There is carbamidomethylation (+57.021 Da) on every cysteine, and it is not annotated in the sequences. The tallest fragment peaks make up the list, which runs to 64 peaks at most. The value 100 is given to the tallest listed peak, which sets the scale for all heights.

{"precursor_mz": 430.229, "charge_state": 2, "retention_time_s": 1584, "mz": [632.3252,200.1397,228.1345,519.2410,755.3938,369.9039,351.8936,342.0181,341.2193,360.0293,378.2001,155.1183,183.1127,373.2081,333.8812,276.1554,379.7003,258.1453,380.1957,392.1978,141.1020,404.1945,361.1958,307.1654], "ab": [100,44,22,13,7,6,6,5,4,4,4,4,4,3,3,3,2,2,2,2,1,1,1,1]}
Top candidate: NILNEEK
Match confidence: strong, 95%
Modified residues: none | Molecular formula: C36H62N10O14 | Monoisotopic mass: 858.4447 Da | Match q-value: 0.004 | Neutral mass: 858.443 Da | Residues whose order the peaks leave open: N4-E5, E6-K7
Explained peaks:
ion	m/z
y2	276.1554
y4	519.2410
y5	632.3252
y6^2+	373.2081
b2	228.1345
b3	341.2193
y2-H2O	258.1453
a2	200.1397

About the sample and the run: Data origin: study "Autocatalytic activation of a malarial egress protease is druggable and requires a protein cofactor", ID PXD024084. Sample species: Plasmodium falciparum 3D7. Sample conditions: material: schizonts (in human erythrocytes); extract: anti-HA immunoprecipitate, SDS-PAGE gel band; fraction: gel band D. Protease: trypsin. Note that the data were acquired on Orbitrap Fusion Lumos with CID fragmentation.